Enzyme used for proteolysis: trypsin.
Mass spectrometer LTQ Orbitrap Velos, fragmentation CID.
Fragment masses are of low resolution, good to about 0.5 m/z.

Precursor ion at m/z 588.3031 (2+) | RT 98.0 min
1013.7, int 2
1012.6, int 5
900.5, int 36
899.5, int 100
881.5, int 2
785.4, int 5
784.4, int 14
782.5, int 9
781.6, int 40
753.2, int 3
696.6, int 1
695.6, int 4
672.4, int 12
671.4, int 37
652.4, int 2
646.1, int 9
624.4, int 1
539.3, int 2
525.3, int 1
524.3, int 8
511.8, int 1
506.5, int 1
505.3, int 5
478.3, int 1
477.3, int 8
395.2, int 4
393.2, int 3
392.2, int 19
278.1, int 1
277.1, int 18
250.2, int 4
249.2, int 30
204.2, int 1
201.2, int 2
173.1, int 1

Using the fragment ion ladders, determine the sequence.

Precursor m/z 588.3031 at 2+ works out to 1174.592 Da neutral mass.

y fragments, read from the C-terminus, starting with one water and one proton (19.018):
y(n) 395.2: +376.2 = a stretch of undetermined residues
y(n) 524.3: +129.1 = E
y(n) 671.4: +147.1 = F
y(n) 784.4: +113.0 = L/I
y(n) 899.5: +115.1 = D
y(n) 1012.6: +113.1 = L/I
Subtract the last y ion from the whole peptide (MH+): 163.0 = Y

In the b series, reading runs from the N-terminus and begins at a proton (1.007):
b2 277.1: +276.1 = possibly E + F, or E + M(+15.99), or L/I + Y (order not shown)
b3 392.2: +115.1 = D
b4 505.3: +113.1 = L/I
b5 652.4: +147.1 = F

Result: YLDLFE{376.2}, incomplete where a mass is shown. Mass does not tell L from I, so L stands for either.

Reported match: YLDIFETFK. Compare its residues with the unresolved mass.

376.2: TFK, 376.211 by calculation
The whole peptide comes to 1174.591 Da, against 1174.592 measured.

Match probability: 0.99
Peak identities: 395.2 -> y3, 524.3 -> y4, 671.4 -> y5, 784.4 -> y6, 899.5 -> y7, 1012.6 -> y8, 277.1 -> b2, 392.2 -> b3, 505.3 -> b4, 652.4 -> b5, 881.5 -> y7-H2O, 249.2 -> a2, 477.3 -> a4, 393.2 -> b3 isotope, 506.5 -> b4 isotope, 525.3 -> y4 isotope, 672.4 -> y5 isotope, 785.4 -> y6 isotope, 900.5 -> y7 isotope, 1013.7 -> y8 isotope